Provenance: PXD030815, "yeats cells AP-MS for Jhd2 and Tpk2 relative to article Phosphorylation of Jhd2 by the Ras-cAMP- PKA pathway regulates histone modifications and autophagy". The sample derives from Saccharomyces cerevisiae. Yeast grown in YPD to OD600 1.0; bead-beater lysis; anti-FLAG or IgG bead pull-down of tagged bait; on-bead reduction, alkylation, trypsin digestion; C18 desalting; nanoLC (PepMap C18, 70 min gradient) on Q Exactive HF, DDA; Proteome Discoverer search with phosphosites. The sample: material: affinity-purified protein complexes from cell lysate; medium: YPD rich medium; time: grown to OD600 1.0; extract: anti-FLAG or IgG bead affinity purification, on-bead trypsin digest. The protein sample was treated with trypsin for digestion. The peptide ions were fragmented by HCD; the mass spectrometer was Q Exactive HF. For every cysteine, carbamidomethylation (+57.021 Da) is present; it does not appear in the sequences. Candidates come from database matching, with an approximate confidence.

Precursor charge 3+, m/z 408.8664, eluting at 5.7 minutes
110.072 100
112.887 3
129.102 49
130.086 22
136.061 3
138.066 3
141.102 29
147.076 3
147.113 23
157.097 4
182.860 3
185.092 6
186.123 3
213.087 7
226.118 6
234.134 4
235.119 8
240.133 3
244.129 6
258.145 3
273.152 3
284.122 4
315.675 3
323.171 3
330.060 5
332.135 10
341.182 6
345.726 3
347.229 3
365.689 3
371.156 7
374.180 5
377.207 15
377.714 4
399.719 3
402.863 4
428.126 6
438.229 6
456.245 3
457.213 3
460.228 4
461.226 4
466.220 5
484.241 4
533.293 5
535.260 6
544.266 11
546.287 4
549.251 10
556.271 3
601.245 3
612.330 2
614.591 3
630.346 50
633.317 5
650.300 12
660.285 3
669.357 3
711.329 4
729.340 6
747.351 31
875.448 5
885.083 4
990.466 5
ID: HPDKPTGDTEK (confidence 0.99)
Mods: none; Elemental formula: C51H81N15O20; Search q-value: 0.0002; Termini: one end was not made by the enzyme; Residues whose order the peaks leave open: G7-D8, T9-E10
Peak assignments:
- imm(H), 110.072
- y1-H2O, 129.102
- y1-NH3, 130.086
- y1, 147.113
- internal PD-CO, 185.092
- internal PD, 213.087
- b2, 235.119
- internal DK, 244.129
- y2-H2O, 258.145
- b3-H2O, 332.135
- internal PDK, 341.182
- internal PTGD, 371.156
- y7²⁺, 374.180
- y3, 377.207
- p-H2O³⁺, 402.863
- y8²⁺, 438.229
- b4-H2O, 460.228
- b9-H2O²⁺, 466.220
- y10-H2O²⁺, 535.260
- y10²⁺, 544.266
- y5, 549.251
- internal PTGDTE, 601.245
- y6, 650.300
- y7-H2O, 729.340
- y7, 747.351
- y8, 875.448
- y9, 990.466